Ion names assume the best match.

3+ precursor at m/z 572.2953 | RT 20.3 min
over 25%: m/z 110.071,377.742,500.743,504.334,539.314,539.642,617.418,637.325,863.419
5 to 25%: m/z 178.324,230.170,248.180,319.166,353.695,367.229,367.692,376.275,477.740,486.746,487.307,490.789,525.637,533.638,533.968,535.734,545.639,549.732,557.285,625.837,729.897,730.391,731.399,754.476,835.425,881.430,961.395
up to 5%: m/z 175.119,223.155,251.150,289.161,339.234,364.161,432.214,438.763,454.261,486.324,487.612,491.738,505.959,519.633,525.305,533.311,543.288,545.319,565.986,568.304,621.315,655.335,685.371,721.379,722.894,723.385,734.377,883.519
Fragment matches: 504.334: y2, 617.418: y3, 637.325: b5-H3PO4, 863.419: b7-H3PO4, 500.743: b8-H3PO4 2+, 110.071: Imm-H, 377.742: y4 2+, 230.170: cleaved tag, 376.275: y1, 490.789: y6 2+, 487.307: y2-NH3, 754.476: y4, 319.166: b5-H3PO4 2+, 367.229: b1, 367.692: b6-H3PO4 2+, 961.395: b7, 549.732: b8 2+, 557.285: b9-H3PO4 2+, 625.837: y10-H3PO4 2+, 223.155: int HL-CO, 432.214: b7-H3PO4 2+, 251.150: int HL, 734.377: b6-H3PO4, 568.304: b4, 486.324: y2-H2O, 364.161: int PEH, 525.305: y7-H3PO4 2+, 621.315: b10-H3PO4 2+, 339.234: a1, 883.519: y5, 454.261: b2
Call: (+229.16)-HSGGS(+79.97)PEHLQK(+229.16), 0.99
Chemical formula: C65[13C]8H118N19[15N]2O24P
Precursor error: +2.1 ppm
Bond coverage: 9 of 10
Source protein: Coiled-coil domain-containing protein 85A (Ccdc85a, Q5SP85)
Protein positions: 326-336
Measured neutral mass: 1713.864 Da
Order taken from the database: none

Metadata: The sample originates from Mus musculus. Conditions of this sample: strain: C57BL/6J; material: quadriceps muscle; extract: TiO2 phosphopeptide enrichment (acetyl-lysine flow-through); sex: male; mixed groups: young, aged, aged + Corylin, pooled reference. The digesting enzyme was trypsin. Instrument | Orbitrap Fusion Lumos.